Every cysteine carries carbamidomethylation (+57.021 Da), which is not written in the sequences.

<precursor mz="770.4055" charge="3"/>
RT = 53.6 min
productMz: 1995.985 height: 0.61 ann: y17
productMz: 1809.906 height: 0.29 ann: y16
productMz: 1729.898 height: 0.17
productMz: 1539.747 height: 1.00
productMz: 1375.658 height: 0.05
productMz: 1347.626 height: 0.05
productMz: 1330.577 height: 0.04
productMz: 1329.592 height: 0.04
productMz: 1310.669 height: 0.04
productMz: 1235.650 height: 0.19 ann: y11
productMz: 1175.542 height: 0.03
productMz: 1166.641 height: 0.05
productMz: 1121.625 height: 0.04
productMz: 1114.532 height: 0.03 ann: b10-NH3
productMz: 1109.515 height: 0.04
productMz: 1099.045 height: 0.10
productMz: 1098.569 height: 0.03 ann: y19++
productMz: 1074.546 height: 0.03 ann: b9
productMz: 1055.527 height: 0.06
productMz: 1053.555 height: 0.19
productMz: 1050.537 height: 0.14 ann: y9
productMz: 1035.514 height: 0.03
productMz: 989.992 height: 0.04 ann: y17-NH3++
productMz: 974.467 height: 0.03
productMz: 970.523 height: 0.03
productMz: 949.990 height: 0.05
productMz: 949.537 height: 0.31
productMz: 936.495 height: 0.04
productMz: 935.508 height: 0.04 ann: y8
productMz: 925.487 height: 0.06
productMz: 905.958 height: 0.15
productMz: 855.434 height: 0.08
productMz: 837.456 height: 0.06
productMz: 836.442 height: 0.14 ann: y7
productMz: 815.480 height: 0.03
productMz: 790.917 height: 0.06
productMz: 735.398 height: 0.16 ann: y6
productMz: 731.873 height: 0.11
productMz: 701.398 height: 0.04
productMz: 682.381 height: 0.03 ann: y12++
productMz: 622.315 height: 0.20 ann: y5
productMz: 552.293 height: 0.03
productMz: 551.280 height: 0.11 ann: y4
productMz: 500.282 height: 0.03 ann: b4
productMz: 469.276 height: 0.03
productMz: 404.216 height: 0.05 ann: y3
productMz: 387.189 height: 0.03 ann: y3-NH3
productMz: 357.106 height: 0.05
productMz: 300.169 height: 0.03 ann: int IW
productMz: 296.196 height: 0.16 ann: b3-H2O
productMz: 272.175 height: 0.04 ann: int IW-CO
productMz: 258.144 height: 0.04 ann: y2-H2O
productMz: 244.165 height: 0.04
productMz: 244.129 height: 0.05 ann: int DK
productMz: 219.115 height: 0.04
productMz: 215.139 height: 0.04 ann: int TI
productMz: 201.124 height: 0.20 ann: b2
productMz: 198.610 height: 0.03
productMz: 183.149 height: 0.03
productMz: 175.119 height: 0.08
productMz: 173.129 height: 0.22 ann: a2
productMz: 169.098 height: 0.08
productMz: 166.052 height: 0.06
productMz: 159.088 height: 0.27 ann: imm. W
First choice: ISIWTETDKGKDVTIAFQEK (0.99)
Mods: none
Precursor mass error: -0.2 ppm
Share of listed intensity explained: 48%
Cleavages seen: 13 of 19
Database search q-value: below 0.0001
Protein match: J domain-containing protein (SMACR_07415, A0A8S8ZLT3)
Species: Sordaria macrospora
Order taken from the database: T5-D8, G10-K11, Q18-K20

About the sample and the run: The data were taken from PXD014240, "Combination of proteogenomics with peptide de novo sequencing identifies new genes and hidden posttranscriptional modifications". The analysed material came from Sordaria macrospora. Experimental condition: strain: R19027 (wild type); genotype: wild type; genome: PRJNA391581; material: mycelium; time: 7 days; medium: BMM liquid medium; method: trypsin digestion, pH 8. The proteins were cleaved with trypsin.